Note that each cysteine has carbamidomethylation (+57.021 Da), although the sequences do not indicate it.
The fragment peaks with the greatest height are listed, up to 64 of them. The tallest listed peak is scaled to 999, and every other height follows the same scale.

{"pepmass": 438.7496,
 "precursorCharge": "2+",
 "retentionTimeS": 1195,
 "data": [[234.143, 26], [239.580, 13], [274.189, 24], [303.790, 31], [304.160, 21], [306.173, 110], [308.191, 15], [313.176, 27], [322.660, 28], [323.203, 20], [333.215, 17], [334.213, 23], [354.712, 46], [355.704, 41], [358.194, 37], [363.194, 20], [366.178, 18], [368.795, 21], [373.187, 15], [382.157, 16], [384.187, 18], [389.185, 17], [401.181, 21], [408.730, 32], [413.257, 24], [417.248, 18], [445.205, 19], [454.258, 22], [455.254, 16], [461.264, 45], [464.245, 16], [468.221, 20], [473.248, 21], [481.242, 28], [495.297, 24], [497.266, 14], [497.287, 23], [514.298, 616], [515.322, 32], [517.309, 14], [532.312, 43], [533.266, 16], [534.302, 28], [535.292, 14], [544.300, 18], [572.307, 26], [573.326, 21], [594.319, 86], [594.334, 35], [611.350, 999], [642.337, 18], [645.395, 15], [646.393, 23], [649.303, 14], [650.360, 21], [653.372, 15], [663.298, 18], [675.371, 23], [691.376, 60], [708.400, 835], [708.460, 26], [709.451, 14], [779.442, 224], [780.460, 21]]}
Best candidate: PAPPPIER, very strong
Modifications: none
Elemental formula: C40H65N11O11
Error: -2.1 ppm
Intensity explained: 69%
Bond coverage: 6 of 7
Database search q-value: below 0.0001
Protein match: Uncharacterized protein (CCNA_02091, A0A0H3C8X9)
Organism: Caulobacter vibrioides
Measured neutral mass: 875.485 Da
Stretches of unproven order: E7-R8
Fragment ions:
y2+	304.160
y6++	354.712
y3+	417.248
y4-NH3+	497.266
y4+	514.298
y5-NH3+	594.319
y5+	611.350
y6-NH3+	691.376
y6+	708.400
y7+	779.442

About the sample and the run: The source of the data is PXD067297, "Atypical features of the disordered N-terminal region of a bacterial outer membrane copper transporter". The analysed material came from Caulobacter vibrioides NA1000. The sample: strain: NA1000; medium: PYE. The protease here was trypsin. Note that the instrument was timsTOF Pro.